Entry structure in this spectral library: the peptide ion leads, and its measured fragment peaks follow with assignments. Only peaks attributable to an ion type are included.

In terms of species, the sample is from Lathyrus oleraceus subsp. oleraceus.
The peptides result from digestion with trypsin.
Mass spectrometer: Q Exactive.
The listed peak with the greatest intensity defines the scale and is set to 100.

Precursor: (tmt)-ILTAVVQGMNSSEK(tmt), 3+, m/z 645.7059
m/z 158.092, i 3, id internal QG-CO;
m/z 186.087, i 7, id internal QG;
m/z 202.082, i 5, id internal NS;
m/z 228.134, i 6, id internal VQ;
m/z 230.170, i 51, id whole tag;
m/z 246.091, i 2, id internal MN;
m/z 285.156, i 3, id internal VQG;
m/z 315.260, i 10, id a1;
m/z 343.254, i 21, id b1;
m/z 376.276, i 40, id y1;
m/z 428.344, i 2, id a2;
m/z 456.338, i 18, id b2;
m/z 487.309, i 4, id y2-H2O;
m/z 505.318, i 20, id y2;
m/z 529.391, i 2, id a3;
m/z 539.374, i 13, id b3-H2O;
m/z 557.386, i 39, id b3;
m/z 592.350, i 26, id y3;
m/z 600.428, i 4, id a4;
m/z 610.413, i 20, id b4-H2O;
m/z 628.423, i 100, id b4;
m/z 661.371, i 4, id y4-H2O;
m/z 679.383, i 21, id y4;
m/z 699.496, i 11, id a5;
m/z 727.492, i 90, id b5;
m/z 776.397, i 7, id y5-NH3;
m/z 793.425, i 19, id y5;
m/z 826.561, i 19, id b6;
m/z 924.465, i 3, id y6;
m/z 954.622, i 3, id b7;
m/z 964.463, i 3, id y7-NH3;
m/z 981.482, i 7, id y7;
m/z 1011.642, i 4, id b8
Confidence: 99%

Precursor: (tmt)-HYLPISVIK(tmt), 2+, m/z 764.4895
m/z 110.072, i 8, id H immonium;
m/z 136.076, i 6, id Y immonium;
m/z 230.170, i 100, id whole tag;
m/z 280.166, i 5, id internal PIS-H2O;
m/z 298.176, i 6, id internal PIS;
m/z 339.234, i 16, id a1;
m/z 367.229, i 65, id b1;
m/z 376.276, i 32, id y1;
m/z 397.246, i 5, id internal PISV;
m/z 489.361, i 16, id y2;
m/z 502.298, i 14, id a2;
m/z 530.293, i 41, id b2;
m/z 588.427, i 10, id y3;
m/z 643.378, i 26, id b3;
m/z 675.460, i 11, id y4;
m/z 885.595, i 32, id y6
Confidence: 99%